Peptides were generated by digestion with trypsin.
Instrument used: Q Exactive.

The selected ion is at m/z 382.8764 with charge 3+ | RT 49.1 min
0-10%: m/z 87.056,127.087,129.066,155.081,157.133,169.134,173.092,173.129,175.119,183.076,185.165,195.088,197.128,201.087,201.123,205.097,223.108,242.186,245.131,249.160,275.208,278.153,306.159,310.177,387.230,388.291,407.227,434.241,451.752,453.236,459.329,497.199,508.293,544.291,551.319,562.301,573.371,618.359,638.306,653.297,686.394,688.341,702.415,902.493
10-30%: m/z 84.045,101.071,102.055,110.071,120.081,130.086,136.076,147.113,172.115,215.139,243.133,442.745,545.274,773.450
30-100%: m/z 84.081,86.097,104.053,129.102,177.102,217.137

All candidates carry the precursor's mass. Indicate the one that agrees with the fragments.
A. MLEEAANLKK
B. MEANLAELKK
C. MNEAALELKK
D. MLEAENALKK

The answer is D, MLEAENALKK. The matched b and y ions number 10 for A, 4 for B, 4 for C and 12 for D.

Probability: 99%
Annotation: y1+ = 147.113, y2+ = 275.208, y3+ = 388.291, y4+ = 459.329, y5+ = 573.371, y6+ = 702.415, y7+ = 773.450, y7++ = 387.230, y8+ = 902.493, y8++ = 451.752, y9++ = 508.293, b2+ = 245.131, y1-H2O+ = 129.102, y1-NH3+ = 130.086, y8-H2O++ = 442.745, a2+ = 217.137, E-H2O immonium = 84.045, K-NH3 immonium = 84.081, L/I immonium = 86.097, N immonium = 87.056, E immonium = 102.055, M immonium = 104.053